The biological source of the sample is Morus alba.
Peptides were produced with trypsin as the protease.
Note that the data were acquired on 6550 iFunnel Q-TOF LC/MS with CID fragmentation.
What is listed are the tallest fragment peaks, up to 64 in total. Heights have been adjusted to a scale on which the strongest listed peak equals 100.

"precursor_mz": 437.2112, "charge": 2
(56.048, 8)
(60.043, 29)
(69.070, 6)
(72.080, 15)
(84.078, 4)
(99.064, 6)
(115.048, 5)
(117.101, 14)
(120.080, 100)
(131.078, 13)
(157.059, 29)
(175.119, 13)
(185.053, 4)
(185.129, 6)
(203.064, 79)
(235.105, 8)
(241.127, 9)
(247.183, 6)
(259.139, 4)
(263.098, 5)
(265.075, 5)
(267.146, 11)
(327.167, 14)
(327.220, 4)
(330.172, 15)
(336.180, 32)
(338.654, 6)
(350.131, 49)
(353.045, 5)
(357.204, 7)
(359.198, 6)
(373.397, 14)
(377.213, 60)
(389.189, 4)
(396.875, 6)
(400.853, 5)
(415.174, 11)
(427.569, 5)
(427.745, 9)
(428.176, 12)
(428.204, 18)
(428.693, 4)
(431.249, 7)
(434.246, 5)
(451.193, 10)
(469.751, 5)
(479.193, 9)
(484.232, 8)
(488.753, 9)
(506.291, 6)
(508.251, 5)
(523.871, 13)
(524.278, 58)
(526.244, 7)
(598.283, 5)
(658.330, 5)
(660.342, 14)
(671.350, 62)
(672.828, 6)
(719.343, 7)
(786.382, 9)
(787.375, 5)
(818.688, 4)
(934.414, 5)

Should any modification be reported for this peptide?
No, none.

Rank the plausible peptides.
SDFFTTR
How sure: high

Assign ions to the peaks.
120.08 Imm-F, 175.12 y1+, 185.05 b2-H2O+, 203.06 b2+, 259.14 y2-NH3+, 336.18 y5++, 350.13 b3+, 359.20 y3-H2O+, 377.21 y3+, 428.20 precursor-H2O++, 428.69 precursor-NH3++, 479.19 b4-H2O+, 524.28 y4+, 671.35 y5+, 786.38 y6+